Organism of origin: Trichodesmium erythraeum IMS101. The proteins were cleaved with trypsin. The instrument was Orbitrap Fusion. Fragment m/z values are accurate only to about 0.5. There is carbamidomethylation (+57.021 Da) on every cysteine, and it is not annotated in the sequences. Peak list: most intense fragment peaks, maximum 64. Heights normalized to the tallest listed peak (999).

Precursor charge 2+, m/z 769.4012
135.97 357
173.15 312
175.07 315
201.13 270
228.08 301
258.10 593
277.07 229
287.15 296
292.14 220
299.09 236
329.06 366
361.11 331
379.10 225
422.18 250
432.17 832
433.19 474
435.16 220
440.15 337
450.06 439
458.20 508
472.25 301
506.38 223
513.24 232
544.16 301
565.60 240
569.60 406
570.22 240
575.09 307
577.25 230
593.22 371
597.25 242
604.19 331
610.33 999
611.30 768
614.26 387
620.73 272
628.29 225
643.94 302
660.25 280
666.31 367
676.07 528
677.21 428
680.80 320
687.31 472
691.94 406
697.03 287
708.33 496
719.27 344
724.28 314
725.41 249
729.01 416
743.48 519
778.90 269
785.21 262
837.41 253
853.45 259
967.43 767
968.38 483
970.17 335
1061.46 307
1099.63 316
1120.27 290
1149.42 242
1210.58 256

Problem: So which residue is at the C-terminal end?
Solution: R, that is, arginine.

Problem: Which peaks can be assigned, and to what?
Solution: 175.07 y1; 513.24 y4; 610.33 y5; 724.28 y6; 853.45 y7; 967.43 y8; 201.13 b2; 329.06 b3; 458.20 b4; 660.25 y11-18(2+); 440.15 b4-18; 173.15 a2; 968.38 y8+i

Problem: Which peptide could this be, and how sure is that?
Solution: {"SIQEINENPPQIR": 0.99}

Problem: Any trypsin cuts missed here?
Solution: Missed sites: 0.

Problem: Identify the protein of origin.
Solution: histidine kinase (Tery_0203, Q119Y2), residues 338 to 350.

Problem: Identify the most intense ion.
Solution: m/z 610.33, ion y5, the last 5 residues (PPQIR), charge 1+.